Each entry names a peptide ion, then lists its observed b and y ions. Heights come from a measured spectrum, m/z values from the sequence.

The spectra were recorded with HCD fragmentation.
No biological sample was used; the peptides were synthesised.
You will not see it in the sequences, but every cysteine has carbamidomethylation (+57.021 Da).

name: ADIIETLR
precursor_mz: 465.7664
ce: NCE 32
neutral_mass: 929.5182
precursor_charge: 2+
Mz: [175.119, 187.071, 288.203, 300.155, 389.251, 518.293, 631.377, 744.461, 859.488]
relInt: [19, 12, 3, 14, 22, 89, 100, 25, 9]
assignment: ["y1", "b2", "y2", "b3", "y3", "y4", "y5", "y6", "y7"]

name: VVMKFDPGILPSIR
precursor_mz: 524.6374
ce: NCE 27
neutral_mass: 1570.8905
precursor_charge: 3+
Mz: [175.119, 199.144, 236.648, 293.190, 375.235, 426.769, 437.728, 458.280, 472.288, 494.270, 585.372, 621.864, 687.384, 698.456, 720.375, 736.918, 755.477, 852.530, 874.449, 987.533, 1100.617, 1114.625]
relInt: [3, 6, 21, 9, 4, 3, 2, 3, 100, 3, 24, 2, 12, 3, 6, 3, 2, 6, 39, 39, 4, 2]
assignment: ["y1", "b2", "y4^2", "y5^2", "y3", "y8^2", "b8^2", "b4", "y4", "b9^2", "y5", "y11^2", "y12^2", "y6", "b6", "y13^2", "y7", "y8", "b8", "b9", "b10", "y10"]

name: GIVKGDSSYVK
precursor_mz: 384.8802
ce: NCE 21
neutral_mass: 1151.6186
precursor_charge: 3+
Mz: [147.113, 171.113, 246.181, 409.245, 442.230, 491.764, 496.277, 570.325, 583.309, 657.357, 755.357, 883.452]
relInt: [5, 11, 3, 5, 22, 100, 4, 2, 3, 2, 26, 1]
assignment: ["y1", "b2", "y2", "y3", "y8^2", "y9^2", "y4", "b6", "y5", "b7", "y7", "y8"]

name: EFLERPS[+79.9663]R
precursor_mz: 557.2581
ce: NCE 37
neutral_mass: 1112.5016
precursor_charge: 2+
Mz: [175.119, 277.118, 298.139, 390.202, 675.346]
relInt: [66, 100, 10, 22, 47]
assignment: ["y1", "b2", "y4^2", "b3", "b5"]

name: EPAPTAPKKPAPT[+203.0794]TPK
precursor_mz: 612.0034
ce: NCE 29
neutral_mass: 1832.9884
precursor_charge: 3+
Mz: [147.113, 227.103, 244.166, 298.140, 345.213, 373.700, 395.193, 457.745, 521.793, 567.277, 634.366, 669.885, 720.409, 746.393, 768.935, 792.425, 804.454, 817.430, 844.449, 852.980, 914.483, 920.520, 1042.578]
relInt: [2, 13, 43, 6, 7, 5, 1, 40, 15, 2, 41, 23, 27, 48, 100, 1, 48, 10, 2, 3, 62, 7, 2]
assignment: ["y1", "b2", "y2", "b3", "y3", "y5^2", "b4", "y7^2", "y8^2", "b6", "y10^2", "y11^2", "y12^2", "y5", "y13^2", "b8", "y14^2", "y6", "b15^2", "y15^2", "y7", "b9", "y8"]

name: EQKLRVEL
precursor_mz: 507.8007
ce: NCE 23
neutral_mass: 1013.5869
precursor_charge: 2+
Mz: [258.108, 379.250, 442.253, 443.279, 499.287, 516.314, 629.398, 757.493]
relInt: [3, 2, 7, 5, 100, 3, 5, 9]
assignment: ["b2", "y6^2", "b7^2", "y7^2", "b4", "y4", "y5", "y6"]

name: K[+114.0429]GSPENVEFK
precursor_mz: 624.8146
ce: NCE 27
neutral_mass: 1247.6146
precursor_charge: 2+
Mz: [147.113, 294.181, 300.167, 364.172, 387.199, 413.706, 423.224, 431.719, 475.235, 478.228, 522.292, 613.294, 636.335, 727.337, 765.378, 826.405, 862.430, 949.463, 955.448, 1006.484, 1102.516]
relInt: [15, 44, 41, 2, 52, 1, 20, 2, 2, 4, 6, 6, 11, 7, 5, 18, 100, 59, 31, 44, 12]
assignment: ["y1", "y2", "b2", "b6^2", "b3", "b7^2", "y3", "y7^2", "y8^2", "b8^2", "y4", "b5", "y5", "b6", "y6", "b7", "y7", "y8", "b8", "y9", "b9"]